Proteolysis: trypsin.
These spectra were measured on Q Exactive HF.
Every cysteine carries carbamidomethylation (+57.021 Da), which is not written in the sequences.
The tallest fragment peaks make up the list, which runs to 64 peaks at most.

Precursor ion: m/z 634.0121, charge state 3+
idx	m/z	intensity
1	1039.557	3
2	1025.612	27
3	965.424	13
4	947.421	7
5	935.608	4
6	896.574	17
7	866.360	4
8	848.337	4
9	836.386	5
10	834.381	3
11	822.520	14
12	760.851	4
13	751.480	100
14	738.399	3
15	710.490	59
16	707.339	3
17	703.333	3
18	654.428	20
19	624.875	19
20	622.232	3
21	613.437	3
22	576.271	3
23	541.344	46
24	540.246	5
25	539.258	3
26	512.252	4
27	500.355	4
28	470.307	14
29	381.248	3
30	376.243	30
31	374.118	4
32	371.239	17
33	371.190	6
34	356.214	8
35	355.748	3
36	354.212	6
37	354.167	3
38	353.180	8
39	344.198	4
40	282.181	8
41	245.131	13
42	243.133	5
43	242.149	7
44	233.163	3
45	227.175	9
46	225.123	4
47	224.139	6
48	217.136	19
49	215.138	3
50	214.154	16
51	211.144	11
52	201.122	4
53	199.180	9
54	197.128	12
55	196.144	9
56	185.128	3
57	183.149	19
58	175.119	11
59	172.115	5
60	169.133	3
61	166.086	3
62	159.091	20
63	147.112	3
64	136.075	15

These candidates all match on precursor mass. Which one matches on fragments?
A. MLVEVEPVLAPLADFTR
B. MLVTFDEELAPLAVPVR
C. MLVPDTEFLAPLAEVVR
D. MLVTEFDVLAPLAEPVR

B, MLVTFDEELAPLAVPVR.

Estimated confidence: 0.99
What each peak is:
169.133	internal VP-CO
175.119	y1
183.149	internal PL-CO
185.128	internal LA
197.128	internal VP
201.122	internal VT
211.144	internal PL
215.138	internal EL-CO
217.136	a2
225.123	internal EL-H2O
243.133	internal EL
245.131	b2
282.181	internal LAP
344.198	b3
354.212	y3-NH3
371.239	y3
374.118	internal DEE
376.243	y7^2+
381.248	internal PLAV
470.307	y4
541.344	y5
654.428	y6
707.339	b6
751.480	y7
822.520	y8
836.386	b7
935.608	y9
947.421	b8-H2O
965.424	b8